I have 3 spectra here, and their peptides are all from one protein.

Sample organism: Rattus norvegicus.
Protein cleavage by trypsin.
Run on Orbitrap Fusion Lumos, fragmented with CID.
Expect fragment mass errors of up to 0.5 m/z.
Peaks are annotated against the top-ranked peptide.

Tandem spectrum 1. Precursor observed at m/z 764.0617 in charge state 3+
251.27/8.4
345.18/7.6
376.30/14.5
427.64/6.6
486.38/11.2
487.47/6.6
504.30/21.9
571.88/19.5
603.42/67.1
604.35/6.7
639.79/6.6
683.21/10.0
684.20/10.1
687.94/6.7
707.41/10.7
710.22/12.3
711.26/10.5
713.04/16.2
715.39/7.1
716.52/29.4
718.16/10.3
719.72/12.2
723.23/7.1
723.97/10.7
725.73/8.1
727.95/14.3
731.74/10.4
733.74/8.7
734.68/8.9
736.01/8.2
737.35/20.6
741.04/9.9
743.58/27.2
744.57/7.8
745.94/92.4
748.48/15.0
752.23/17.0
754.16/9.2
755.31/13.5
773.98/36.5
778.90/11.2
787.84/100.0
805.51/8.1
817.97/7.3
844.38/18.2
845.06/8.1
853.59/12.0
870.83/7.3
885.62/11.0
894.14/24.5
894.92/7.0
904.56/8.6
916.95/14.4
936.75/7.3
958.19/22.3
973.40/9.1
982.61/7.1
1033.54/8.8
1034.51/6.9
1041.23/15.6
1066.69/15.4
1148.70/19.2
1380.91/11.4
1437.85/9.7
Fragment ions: 787.84 = b11++ | 603.42 = y3 | 716.52 = y4 | 743.58 = y10++ | 894.14 = b13++ | 958.19 = b14++ | 504.30 = y2 | 571.88 = y7++ | 1148.70 = b8 | 844.38 = b12++ | 376.30 = y1 | 916.95 = y13++ | 853.59 = y5 | 486.38 = y2-H2O | 778.90 = b11-H2O++ | 973.40 = y14++ | 1033.54 = b7 | 904.56 = b6 | 805.51 = b5 | 345.18 = b1 | 982.61 = y6 | 1034.51 = b7 isotope | 604.35 = y3 isotope
Possible identities:
- [TMT6plex]-DIAFEVEDC[Carbamidomethyl]EHIVQK[TMT6plex], confident

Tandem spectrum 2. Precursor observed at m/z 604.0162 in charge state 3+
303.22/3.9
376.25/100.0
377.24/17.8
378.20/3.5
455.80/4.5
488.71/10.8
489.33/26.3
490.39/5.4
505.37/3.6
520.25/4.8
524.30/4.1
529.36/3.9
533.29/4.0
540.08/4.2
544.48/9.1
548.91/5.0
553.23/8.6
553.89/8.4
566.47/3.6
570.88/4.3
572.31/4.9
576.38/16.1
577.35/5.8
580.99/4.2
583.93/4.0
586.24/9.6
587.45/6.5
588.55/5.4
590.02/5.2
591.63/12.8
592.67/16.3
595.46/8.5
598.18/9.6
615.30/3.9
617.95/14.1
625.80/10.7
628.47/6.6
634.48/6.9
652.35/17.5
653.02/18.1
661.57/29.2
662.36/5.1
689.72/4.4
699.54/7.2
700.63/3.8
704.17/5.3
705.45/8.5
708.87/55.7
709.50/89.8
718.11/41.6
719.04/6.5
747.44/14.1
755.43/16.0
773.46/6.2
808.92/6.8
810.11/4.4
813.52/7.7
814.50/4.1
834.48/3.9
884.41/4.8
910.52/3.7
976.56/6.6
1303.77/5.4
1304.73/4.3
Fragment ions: 376.25 = y1 | 708.87 = b11-H2O++ | 718.11 = b11++ | 661.57 = b10++ | 489.33 = y2 | 377.24 = y1 isotope | 652.35 = b10-H2O++ | 576.38 = y3 | 617.95 = b9++ | 747.44 = y11++ | 591.63 = y8++ | 488.71 = b7++ | 598.18 = prec-H2O+++ | 544.48 = b8-H2O++ | 553.23 = b8++ | 705.45 = y4 | 813.52 = b6 | 699.54 = b5 | 628.47 = b4 | 976.56 = b7 | 577.35 = y3 isotope | 490.39 = y2 isotope | 814.50 = b6 isotope | 529.36 = b3 | 834.48 = y5 | 700.63 = b5 isotope
Possible identities:
- [TMT6plex]-SIVVANYEESIK[TMT6plex], confident

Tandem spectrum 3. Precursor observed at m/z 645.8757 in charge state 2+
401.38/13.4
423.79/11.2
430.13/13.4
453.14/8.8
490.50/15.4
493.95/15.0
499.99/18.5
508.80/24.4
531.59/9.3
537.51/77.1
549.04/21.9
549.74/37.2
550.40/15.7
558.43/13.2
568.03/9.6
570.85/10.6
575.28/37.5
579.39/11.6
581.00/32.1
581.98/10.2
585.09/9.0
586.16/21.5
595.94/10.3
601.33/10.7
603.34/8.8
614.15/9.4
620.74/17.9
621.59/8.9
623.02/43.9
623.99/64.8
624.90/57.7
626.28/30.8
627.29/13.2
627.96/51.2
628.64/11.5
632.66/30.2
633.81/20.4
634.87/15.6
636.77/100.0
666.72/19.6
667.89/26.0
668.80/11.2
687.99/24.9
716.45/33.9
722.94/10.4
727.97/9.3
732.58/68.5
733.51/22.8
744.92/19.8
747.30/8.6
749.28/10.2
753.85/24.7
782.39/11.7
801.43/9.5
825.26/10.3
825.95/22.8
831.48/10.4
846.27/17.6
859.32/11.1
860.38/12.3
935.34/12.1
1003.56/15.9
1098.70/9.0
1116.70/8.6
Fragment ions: 636.77 = prec-H2O++ | 575.28 = b3 | 716.45 = y6 | 1003.56 = b7 | 831.48 = y7 | 801.43 = b5 | 1098.70 = b8-H2O | 603.34 = y5 | 1116.70 = b8
Possible identities:
- [TMT6plex]-TEDIITTIR, confident

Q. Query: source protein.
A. 4-hydroxyphenylpyruvate dioxygenase (Hpd, P32755).

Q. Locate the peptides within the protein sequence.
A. DIAFEVEDCEHIVQK (95-109), SIVVANYEESIK (226-237), TEDIITTIR (271-279).

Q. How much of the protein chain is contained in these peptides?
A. Covered residues: 36/393 (9%).